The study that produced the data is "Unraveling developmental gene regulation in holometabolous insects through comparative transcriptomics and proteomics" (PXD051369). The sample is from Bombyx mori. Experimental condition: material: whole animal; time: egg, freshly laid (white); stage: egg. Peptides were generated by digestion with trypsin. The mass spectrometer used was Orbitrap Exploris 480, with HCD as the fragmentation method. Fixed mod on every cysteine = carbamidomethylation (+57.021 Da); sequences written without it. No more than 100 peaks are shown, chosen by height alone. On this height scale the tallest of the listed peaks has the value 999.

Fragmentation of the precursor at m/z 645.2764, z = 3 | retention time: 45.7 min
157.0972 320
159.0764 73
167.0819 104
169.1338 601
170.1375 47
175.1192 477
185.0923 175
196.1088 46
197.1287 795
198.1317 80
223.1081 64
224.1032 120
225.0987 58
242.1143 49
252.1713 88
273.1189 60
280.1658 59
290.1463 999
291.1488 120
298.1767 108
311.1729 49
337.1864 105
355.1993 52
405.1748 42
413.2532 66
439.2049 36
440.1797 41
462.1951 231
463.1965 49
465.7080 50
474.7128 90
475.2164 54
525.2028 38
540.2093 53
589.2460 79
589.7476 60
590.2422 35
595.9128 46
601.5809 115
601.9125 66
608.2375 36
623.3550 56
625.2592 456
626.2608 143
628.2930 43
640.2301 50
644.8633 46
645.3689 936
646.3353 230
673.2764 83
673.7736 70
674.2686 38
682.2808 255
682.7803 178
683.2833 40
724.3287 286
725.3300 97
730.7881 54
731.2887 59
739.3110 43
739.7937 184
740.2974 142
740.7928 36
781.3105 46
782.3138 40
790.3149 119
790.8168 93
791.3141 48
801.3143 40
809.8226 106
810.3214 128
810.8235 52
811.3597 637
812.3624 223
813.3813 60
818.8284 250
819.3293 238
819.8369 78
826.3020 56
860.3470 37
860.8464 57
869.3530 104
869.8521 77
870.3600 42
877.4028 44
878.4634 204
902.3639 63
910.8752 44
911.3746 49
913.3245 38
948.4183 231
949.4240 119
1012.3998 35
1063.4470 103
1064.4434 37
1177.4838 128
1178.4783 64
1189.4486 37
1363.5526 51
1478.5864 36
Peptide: [+26.0157]-LGTGTDGENDHSVYGDDR
P(correct): 80%
Neutral mass: 1932.807 Da
Fragment matches:
290.1463,y(2)
197.1287,b(2)
811.3597,y(7)
169.1338,a(2)
175.1192,y(1)
625.2592,y(5)
724.3287,y(6)
682.2808,y(12)++
818.8284,y(15)++
819.3293,y(15)++ iso1
462.1951,y(4)
948.4183,y(8)
812.3624,y(7) iso1
739.7937,y(13)++
682.7803,y(12)++ iso1
626.2608,y(5) iso1
740.2974,y(13)++ iso1
810.3214,y(15)-NH3++
1177.4838,y(10)
291.1488,y(2) iso1
790.3149,y(14)++
949.4240,y(8) iso1
298.1767,b(3)
809.8226,y(15)-H2O++
337.1864,b(4)-H2O
869.3530,y(16)++
1063.4470,y(9)
725.3300,y(6) iso1
790.8168,y(14)++ iso1
474.7128,y(8)++
673.2764,y(12)-H2O++
198.1317,b(2) iso1
589.2460,y(10)++
819.8369,y(15)++ iso2
869.8521,y(16)++ iso1
159.0764,GT internal
673.7736,y(12)-H2O++ iso1
1178.4783,y(10) iso1
589.7476,y(10)++ iso1
273.1189,y(2)-NH3
731.2887,y(13)-H2O++ iso1
280.1658,b(3)-H2O
225.0987,HS internal
860.8464,y(16)-NH3++
475.2164,y(8)++ iso1
730.7881,y(13)-H2O++
810.8235,y(15)-NH3++ iso1
355.1993,b(4)
1363.5526,y(12)
465.7080,y(8)-H2O++
463.1965,y(4) iso1
791.3141,y(14)++ iso2
170.1375,a(2) iso1
781.3105,y(14)-H2O++
628.2930,b(7)
870.3600,y(16)++ iso2
405.1748,y(3)
683.2833,y(12)++ iso2
860.3470,y(16)-H2O++
1064.4434,y(9) iso1
608.2375,y(5)-NH3
740.7928,y(13)++ iso2
1478.5864,y(13)